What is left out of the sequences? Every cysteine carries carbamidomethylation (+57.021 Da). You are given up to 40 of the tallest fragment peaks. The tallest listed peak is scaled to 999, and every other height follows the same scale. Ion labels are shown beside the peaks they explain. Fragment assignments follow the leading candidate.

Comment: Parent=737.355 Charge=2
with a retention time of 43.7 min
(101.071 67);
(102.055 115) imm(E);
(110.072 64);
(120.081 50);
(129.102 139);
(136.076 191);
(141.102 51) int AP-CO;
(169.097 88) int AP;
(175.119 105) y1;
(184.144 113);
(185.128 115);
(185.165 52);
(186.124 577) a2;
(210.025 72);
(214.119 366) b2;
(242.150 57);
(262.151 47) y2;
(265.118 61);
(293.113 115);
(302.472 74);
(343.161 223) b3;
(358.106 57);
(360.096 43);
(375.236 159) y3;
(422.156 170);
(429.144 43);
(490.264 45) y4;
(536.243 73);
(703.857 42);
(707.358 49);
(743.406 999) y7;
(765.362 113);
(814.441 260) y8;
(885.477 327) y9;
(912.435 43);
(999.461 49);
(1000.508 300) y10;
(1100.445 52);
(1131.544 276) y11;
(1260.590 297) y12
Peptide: NVEMDAAPGVDLSR (99%)
Elemental formula: C60H100N18O23S
Calculated monoisotopic mass: 1472.6929 Da
Matched intensity: 69%
Bond coverage: 10 of 13
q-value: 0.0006
Measured neutral mass: 1472.695 Da
Peptide ends: one end was not made by the enzyme
Stretches of unproven order: N1-V2, P8-V10

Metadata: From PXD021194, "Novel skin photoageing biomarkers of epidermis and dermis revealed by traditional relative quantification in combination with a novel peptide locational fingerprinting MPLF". Taxon: Homo sapiens. Sample details: material: skin epidermis. Enzymatic digestion was performed using trypsin. Setup: Q Exactive, HCD.